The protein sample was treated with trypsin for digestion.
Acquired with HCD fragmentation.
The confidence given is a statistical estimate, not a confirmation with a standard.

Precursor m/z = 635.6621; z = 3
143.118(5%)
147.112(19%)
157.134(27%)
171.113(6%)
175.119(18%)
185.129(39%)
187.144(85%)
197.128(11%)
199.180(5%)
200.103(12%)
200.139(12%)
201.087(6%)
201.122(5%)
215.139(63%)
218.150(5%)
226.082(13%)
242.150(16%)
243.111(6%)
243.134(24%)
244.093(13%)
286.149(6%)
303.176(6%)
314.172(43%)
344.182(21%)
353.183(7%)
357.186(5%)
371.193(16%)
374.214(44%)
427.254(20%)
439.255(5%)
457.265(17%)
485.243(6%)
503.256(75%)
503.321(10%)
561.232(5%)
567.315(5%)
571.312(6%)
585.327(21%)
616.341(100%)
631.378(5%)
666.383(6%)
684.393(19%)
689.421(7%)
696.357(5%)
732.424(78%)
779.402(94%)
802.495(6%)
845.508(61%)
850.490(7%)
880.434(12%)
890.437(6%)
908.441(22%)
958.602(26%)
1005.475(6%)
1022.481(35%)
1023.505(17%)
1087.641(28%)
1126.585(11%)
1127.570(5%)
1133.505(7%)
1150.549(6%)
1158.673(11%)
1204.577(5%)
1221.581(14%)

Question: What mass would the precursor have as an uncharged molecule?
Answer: First m/z − 1.00728, then × 3: 1903.964 Da.

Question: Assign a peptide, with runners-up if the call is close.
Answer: TLELQVAQNEYLEAQR
Chance of being right: 0.99
Also possible: none found

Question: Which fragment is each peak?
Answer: int(VA-CO) (143.118), int(VA) (171.113), y1 (175.119), a2 (187.144), b2-H2O (197.128), int(AQ) (200.103), int(EA) (201.087), b2 (215.139), int(NE-H2O) (226.082), int(LQ) (242.150), int(QN) (243.111), int(LE) (243.134), int(NE) (244.093), y2-NH3 (286.149), y2 (303.176), int(LEA) (314.172), b3 (344.182), int(ELQ-H2O) (353.183), y3-NH3 (357.186), int(ELQ) (371.193), y3 (374.214), b4-H2O (439.255), b4 (457.265), y4-H2O (485.243), y4 (503.256), b5-H2O (567.315), b5 (585.327), y5 (616.341), b6-H2O (666.383), b6 (684.393), y6 (779.402), y7-H2O (890.437), y7 (908.441), y8 (1022.481), b10 (1126.585), y9 (1150.549), y10 (1221.581)

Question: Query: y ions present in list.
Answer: y1, y2, y3, y4, y5, y6, y7, y8, y9 and y10.

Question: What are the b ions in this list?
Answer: b2, b3, b4, b5, b6 and b10.

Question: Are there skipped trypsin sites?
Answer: Missed cleavages: none.

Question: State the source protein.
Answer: Outer membrane protein (B9G79_04065, A0A1Z3ND76, Bdellovibrio bacteriovorus), residues 222 to 237.